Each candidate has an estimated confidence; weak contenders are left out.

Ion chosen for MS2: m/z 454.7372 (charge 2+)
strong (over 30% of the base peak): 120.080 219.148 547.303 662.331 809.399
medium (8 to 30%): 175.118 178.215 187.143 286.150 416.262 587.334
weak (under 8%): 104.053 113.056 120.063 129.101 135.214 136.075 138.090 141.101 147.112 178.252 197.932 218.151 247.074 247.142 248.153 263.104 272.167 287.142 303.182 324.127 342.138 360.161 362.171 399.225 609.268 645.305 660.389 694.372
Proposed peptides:
- VFDMIQR: 0.99
Mods: none; Elemental formula: C40H65N11O11S; Precursor error: +1.4 ppm; Explained intensity: 78%; Backbone bonds with an ion: 5 of 6; Order taken from the database: I5-Q6
Peak labels: y1 at 175.118 | y3 at 416.262 | y4 at 547.303 | y5 at 662.331 | y6 at 809.399 | b2 at 247.142 | b3 at 362.171 | y2-NH3 at 286.150 | y5-NH3 at 645.305 | a2 at 219.148 | internal DM at 247.074 | internal FD at 263.104 | internal DMI at 360.161 | Imm-M at 104.053 | Imm-F at 120.080

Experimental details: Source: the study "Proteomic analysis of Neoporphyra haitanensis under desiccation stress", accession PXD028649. The sample material stems from Pyropia haitanensis. Experimental condition: material: thalli; treatment: desiccation to 5% relative water content. The protease used was trypsin. Fragment spectra were generated by HCD and measured on Orbitrap Fusion Lumos.